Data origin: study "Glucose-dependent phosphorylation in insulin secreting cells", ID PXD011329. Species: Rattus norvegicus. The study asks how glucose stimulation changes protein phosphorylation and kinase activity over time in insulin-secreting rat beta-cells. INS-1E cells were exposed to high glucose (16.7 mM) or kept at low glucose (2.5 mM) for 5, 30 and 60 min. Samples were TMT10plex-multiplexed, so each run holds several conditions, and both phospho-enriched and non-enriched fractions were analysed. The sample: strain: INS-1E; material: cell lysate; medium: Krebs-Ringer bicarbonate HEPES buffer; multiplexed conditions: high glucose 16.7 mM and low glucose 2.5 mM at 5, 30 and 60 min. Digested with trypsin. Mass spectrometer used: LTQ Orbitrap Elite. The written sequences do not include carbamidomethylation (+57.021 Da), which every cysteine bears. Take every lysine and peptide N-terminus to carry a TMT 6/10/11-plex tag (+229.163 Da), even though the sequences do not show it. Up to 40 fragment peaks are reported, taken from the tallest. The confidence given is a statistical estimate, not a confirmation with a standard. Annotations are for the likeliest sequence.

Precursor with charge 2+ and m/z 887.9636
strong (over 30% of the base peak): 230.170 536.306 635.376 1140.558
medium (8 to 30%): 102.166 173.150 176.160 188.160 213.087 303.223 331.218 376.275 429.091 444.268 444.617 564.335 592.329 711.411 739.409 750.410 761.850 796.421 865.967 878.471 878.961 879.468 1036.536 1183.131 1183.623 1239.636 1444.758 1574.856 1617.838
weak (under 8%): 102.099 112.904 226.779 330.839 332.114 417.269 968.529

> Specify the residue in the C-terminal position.
K = lysine.

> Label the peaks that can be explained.
intact tag = 230.170, y(3) = 635.376, b(8) = 1140.558, y(2) = 536.306, b(3) = 592.329, b(1) = 331.218, a(3) = 564.335, y(1) = 376.275, y(7) = 1036.536, b(6)-18 = 879.468, y(4) = 750.410, y(5) = 878.471, a(4) = 711.411, a(1) = 303.223, b(4) = 739.409, b(9) = 1239.636, prec-18(2+) = 878.961, b(5) = 796.421, a(2) = 417.269

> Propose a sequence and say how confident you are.
TNFFGTQDVCK
Posterior probability: 99%

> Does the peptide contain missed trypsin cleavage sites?
No.

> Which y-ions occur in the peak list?
y1, y2, y3, y4, y5 and y7.

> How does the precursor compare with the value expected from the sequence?
A theoretical m/z of 887.9636 puts the error at +0.1 ppm.